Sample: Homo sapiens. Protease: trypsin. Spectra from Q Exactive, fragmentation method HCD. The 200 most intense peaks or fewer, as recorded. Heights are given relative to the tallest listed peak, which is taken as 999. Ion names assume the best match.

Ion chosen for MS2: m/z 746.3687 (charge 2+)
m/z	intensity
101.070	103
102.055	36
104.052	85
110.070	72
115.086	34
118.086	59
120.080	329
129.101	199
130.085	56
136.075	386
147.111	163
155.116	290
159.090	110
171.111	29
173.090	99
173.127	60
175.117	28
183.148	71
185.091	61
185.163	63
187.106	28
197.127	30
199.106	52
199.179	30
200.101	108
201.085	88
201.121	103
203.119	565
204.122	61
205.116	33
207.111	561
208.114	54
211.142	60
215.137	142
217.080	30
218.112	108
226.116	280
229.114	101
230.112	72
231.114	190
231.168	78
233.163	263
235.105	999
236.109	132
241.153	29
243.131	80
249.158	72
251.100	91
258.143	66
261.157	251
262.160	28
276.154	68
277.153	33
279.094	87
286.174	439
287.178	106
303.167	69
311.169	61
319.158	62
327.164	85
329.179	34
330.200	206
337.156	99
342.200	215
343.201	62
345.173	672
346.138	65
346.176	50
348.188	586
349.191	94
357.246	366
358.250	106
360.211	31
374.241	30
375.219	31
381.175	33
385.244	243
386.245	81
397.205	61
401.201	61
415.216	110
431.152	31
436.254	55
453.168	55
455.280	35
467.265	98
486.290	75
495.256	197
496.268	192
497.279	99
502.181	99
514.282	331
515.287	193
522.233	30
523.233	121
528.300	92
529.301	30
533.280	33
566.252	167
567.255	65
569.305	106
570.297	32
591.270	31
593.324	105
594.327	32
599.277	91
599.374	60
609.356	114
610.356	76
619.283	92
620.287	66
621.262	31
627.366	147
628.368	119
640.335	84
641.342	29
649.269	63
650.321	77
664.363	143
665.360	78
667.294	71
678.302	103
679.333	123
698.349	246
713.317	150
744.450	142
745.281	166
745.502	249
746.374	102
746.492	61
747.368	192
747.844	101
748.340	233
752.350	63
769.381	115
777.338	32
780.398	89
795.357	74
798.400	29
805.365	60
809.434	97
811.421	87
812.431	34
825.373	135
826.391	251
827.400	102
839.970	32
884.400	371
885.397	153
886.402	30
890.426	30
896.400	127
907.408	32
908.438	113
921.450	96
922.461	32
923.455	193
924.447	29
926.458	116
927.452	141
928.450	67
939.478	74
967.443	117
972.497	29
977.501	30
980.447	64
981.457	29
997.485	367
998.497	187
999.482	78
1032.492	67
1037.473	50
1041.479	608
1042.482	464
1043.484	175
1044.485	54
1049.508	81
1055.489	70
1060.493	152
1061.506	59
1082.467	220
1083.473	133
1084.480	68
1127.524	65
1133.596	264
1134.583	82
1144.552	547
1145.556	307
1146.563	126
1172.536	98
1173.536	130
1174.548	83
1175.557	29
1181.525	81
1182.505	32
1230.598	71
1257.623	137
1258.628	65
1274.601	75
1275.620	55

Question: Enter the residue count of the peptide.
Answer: Residues: 13.

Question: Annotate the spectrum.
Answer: 218.11 [y2], 319.16 [y3], 569.31 [y5], 640.34 [y6], 769.38 [y7], 884.40 [y8], 997.49 [y9], 1144.55 [y10], 1257.62 [y11], 235.11 [b2], 348.19 [b3], 495.26 [b4], 923.46 [b8], 1060.49 [b9], 200.10 [y2-H2O], 201.09 [y2-NH3], 415.22 [y4-NH3], 752.35 [y7-NH3], 980.45 [y9-NH3], 1127.52 [y10-NH3], 207.11 [a2], 746.37 [parent++], 374.24 [int. IFI], 453.17 [int. DEAH], 101.07 [immonium Q], 102.06 [immonium E], 110.07 [immonium H], 120.08 [immonium F], 136.08 [immonium Y], 208.11 [a2 13C], 236.11 [b2 13C], 349.19 [b3 13C], 641.34 [y6 13C], 885.40 [y8 13C], 886.40 [y8 13C2], 981.46 [y9-NH3 13C], 998.50 [y9 13C], 1145.56 [y10 13C], 1146.56 [y10 13C2], 1258.63 [y11 13C]

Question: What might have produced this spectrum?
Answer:
- AYIFIDEAHITQA, confident

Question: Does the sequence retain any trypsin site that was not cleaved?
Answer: No site was missed.